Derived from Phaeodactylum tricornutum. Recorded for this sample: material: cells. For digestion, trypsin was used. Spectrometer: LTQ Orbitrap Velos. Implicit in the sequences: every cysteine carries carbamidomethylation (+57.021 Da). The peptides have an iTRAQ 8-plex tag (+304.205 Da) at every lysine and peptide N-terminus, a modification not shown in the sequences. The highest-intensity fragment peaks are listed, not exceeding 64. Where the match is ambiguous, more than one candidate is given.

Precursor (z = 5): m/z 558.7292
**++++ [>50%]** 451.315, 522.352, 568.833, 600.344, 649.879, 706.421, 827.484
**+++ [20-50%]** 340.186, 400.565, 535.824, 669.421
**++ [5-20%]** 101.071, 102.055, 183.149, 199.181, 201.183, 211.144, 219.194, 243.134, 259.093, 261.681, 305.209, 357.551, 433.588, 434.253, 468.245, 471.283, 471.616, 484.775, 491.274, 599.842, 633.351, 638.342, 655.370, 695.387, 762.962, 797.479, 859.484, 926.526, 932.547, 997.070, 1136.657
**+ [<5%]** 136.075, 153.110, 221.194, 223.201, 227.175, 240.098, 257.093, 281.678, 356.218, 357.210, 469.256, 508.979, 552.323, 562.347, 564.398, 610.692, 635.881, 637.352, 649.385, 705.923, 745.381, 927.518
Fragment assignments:
mz,ion
451.32,y1 +K
522.35,y2 +A
261.68,y2^2+
669.42,y3 +F
797.48,y4 +Q
926.53,y5 +Q[Deamidated]
1136.66,y7 +PL
568.83,y7^2+
633.35,y8^2+ +E
434.25,b1 +E
491.27,b2 +G
638.34,b3 +F
535.82,b4^2+ +K
600.34,b5^2+ +E
649.88,b6^2+ +V
706.42,b7^2+ +L
762.96,b8^2+ +I
827.48,b9^2+ +E
932.55,b11^2+ +PL
997.07,b12^2+ +Q[Deamidated]
183.15,int PL-CO
199.18,int LI-CO
211.14,int PL
227.18,int LI
243.13,int IE
340.19,int IEP
356.22,int LIE
468.25,int PLQ[Deamidated]Q
562.35,int KE
101.07,immonium Q
102.06,immonium E
305.21,whole tag
Match: EGFKEVLIEPLQ[Deamidated]QFAK [98%]
Modifications: deamidation on Q12 | Monoisotopic mass: 2788.6143 Da | Protein: Uncharacterized protein (PTTT1_LOCUS5232, A0A8J9WZ89) | Protein positions: 6-21 | Taxon: Phaeodactylum tricornutum